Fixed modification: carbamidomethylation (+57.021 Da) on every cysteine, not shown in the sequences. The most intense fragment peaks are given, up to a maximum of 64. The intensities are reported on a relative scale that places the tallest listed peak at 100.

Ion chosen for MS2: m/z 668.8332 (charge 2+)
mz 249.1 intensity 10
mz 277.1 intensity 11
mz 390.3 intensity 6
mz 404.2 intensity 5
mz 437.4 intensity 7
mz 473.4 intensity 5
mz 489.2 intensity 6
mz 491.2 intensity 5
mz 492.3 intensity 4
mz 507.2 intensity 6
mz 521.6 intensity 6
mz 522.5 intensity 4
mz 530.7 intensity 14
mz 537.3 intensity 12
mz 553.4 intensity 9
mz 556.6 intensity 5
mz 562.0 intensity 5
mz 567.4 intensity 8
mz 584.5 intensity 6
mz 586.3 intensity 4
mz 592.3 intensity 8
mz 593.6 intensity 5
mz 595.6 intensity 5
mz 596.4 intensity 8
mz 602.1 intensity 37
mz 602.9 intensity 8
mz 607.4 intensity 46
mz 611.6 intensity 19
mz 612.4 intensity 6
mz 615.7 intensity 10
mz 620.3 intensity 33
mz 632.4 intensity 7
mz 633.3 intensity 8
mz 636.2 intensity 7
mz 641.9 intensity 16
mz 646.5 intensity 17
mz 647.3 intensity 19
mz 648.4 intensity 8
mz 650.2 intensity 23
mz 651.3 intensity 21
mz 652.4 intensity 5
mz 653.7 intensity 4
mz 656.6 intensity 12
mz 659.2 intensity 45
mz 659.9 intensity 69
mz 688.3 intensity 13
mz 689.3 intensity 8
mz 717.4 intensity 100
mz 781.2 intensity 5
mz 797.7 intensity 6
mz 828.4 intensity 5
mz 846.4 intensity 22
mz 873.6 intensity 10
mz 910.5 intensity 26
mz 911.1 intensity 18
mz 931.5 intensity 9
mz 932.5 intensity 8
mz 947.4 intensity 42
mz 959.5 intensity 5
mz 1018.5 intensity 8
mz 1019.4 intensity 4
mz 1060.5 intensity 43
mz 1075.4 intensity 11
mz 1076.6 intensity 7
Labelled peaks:
y7	717.4
y8	846.4
y9	947.4
y10	1060.5
y10^2+	530.7
b2	277.1
b3	390.3
b4	491.2
y8-H2O	828.4
b4-H2O	473.4
a2	249.1
a5	592.3
y6 or b5	620.3
precursor-H2O^2+	659.9
Leading candidate: YLLTEPGADTEK - 0.99
Modified residues: none
Matched intensity: 40%
Cleavages seen: 4 of 11
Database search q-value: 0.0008
Protein: 2,3-diketo-5-methylthiopentyl-1-phosphate enolase (mtnW, O31666)
Position in protein: 8-19
Observed mass: 1335.652 Da
Peptide ends: one end was not made by the enzyme

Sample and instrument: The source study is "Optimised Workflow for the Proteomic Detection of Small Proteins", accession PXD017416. The sample was taken from Bacillus subtilis subsp. subtilis str. 168. Recorded for this sample: strain: 168 trp+; material: cells (intracellular proteins); extract: Lys-C digest; method: LTQ Orbitrap Elite, CID. Fragmented by CID. Fragment tolerance: 0.5 m/z.